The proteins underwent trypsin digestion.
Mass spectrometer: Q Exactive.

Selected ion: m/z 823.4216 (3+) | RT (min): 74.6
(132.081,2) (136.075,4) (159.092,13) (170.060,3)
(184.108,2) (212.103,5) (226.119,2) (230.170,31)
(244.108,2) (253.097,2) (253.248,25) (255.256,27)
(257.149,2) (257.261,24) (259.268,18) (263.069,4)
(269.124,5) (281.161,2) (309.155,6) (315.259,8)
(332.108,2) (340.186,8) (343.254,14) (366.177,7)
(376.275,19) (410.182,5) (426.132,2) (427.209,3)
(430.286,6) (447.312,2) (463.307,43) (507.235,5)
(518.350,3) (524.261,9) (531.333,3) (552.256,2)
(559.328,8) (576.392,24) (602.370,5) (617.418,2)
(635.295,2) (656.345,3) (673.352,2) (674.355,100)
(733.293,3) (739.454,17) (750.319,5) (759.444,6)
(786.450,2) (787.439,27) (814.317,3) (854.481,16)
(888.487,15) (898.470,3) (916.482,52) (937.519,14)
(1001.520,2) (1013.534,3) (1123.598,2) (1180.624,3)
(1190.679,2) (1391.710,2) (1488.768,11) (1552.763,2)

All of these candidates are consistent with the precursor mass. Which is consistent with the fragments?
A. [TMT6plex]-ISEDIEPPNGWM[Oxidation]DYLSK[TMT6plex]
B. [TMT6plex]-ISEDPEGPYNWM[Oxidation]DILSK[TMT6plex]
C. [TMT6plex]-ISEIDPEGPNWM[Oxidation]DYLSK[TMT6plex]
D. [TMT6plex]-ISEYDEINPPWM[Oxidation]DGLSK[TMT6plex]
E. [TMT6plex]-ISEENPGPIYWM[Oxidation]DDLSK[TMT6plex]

A fits best. b and y ion matches: 14 for A, 7 for B, 11 for C, 6 for D and 6 for E.

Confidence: confident, 99%
Fragment assignments: 674.355 (b4), 916.482 (b6), 463.307 (y2), 230.170 (whole tag), 787.439 (b5), 576.392 (y3), 376.275 (y1), 739.454 (y4), 854.481 (y5), 888.487 (a6), 343.254 (b1), 937.519 (y6-CH4SO), 159.092 (immonium W), 1488.768 (y11-CH4SO), 340.186 (internal-IEP), 315.259 (a1), 559.328 (b3), 366.177 (internal-PPNG), 430.286 (b2), 309.155 (internal-PPN), 759.444 (a5), 212.103 (internal-PN), 269.124 (internal-PNG), 263.069 (internal-M[Oxidation]D), 136.075 (immonium Y), 531.333 (a3), 1180.624 (y8-CH4SO), 656.345 (b4-H2O), 898.470 (b6-H2O), 1013.534 (b7), 552.256 (internal-PPNGW), 426.132 (internal-M[Oxidation]DY), 1552.763 (y11), 1391.710 (y10-CH4SO), 244.108 (internal-GW), 1001.520 (y6), 1123.598 (y7-CH4SO), 184.108 (internal-PN-CO), 332.108 (internal-SED)